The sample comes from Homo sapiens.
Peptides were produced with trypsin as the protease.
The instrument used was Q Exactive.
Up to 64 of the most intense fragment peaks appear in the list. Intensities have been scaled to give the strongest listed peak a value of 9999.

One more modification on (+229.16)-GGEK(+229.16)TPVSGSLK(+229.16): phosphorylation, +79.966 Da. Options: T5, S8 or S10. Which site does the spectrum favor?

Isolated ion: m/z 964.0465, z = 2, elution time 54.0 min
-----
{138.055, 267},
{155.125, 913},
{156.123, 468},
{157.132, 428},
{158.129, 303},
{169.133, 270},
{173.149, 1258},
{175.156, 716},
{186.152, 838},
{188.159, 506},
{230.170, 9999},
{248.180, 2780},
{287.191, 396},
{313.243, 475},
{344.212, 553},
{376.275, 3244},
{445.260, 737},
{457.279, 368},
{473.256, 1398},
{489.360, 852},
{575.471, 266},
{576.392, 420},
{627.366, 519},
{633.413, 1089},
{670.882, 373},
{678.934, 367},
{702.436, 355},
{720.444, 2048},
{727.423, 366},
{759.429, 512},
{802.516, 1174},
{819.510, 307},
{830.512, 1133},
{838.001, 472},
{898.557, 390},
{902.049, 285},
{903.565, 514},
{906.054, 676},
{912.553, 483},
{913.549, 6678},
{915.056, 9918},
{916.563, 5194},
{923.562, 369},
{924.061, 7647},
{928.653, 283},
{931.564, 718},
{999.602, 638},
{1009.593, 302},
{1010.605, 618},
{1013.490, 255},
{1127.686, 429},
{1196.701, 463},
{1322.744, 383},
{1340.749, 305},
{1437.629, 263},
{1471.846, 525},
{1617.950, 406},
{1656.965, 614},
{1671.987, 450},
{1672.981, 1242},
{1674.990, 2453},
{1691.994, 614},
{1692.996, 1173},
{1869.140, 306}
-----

T5 is the site: (+229.16)-GGEK(+229.16)T(+79.97)PVSGSLK(+229.16). Looking at y5 at 720.444, y6 at 819.510 and y7 at 916.563, the match is with T5, not with S8. Agreement with y4 at 633.413, y5 at 720.444 and y7 at 916.563 is found for T5 but not for S10.

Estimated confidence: confident
Labelled peaks:
- tag ion, 230.170
- parent-H3PO4 2+, 915.056
- b5-H3PO4, 913.549
- y7, 916.563
- y1, 376.275
- y5, 720.444
- b3, 473.256
- a4, 802.516
- b4, 830.512
- y4, 633.413
- y2, 489.360
- a3, 445.260
- y8-H3PO4, 999.602
- b6-H3PO4, 1010.605
- b2, 344.212
- b9-H3PO4 2+, 627.366
- b8-H3PO4, 1196.701
- y3, 576.392
- b1, 287.191
- y7-H2O, 898.557
- b10-H3PO4 2+, 670.882
- y9-H3PO4 2+, 678.934
- b11-H3PO4 2+, 727.423
- y5-H2O, 702.436
- y6, 819.510
- b10-H3PO4, 1340.749